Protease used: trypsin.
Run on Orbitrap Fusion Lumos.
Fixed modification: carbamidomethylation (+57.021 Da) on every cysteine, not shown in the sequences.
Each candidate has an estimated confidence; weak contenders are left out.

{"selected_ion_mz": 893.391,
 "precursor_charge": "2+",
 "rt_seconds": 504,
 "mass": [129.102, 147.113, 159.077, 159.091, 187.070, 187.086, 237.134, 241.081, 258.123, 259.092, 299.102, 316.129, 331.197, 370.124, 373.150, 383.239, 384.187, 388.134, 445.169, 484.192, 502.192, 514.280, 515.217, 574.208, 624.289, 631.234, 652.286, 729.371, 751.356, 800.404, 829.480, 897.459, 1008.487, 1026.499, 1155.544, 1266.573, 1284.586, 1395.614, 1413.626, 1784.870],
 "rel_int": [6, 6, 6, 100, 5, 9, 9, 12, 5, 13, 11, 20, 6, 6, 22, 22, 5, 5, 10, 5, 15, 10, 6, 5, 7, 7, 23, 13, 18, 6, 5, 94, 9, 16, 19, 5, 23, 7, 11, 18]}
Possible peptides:
  DAWEEEEPASQMHVK, 99%
Molecular formula: C76H112N20O28S
Monoisotopic mass: 1784.7676 Da
Matched intensity: 85%
Measured neutral mass: 1784.767 Da
Order not shown by the fragments: D1-A2, S10-Q11, H13-V14
Peak assignments:
129.102 → y(1)-H2O
147.113 → y(1)
159.077 → a(2)
159.091 → immonium W
187.070 → b(2)
237.134 → internal HV
241.081 → internal EE-H2O
258.123 → internal AW
259.092 → internal EE
316.129 → internal WE
370.124 → internal EEE-H2O
373.150 → b(3)
383.239 → y(3)
384.187 → internal PASQ
388.134 → internal EEE
445.169 → internal WEE
502.192 → b(4)
514.280 → y(4)
631.234 → b(5)
652.286 → internal PASQMH
729.371 → y(6)
800.404 → y(7)
897.459 → y(8)
1008.487 → y(9)-H2O
1026.499 → y(9)
1155.544 → y(10)
1266.573 → y(11)-H2O
1284.586 → y(11)
1395.614 → y(12)-H2O
1413.626 → y(12)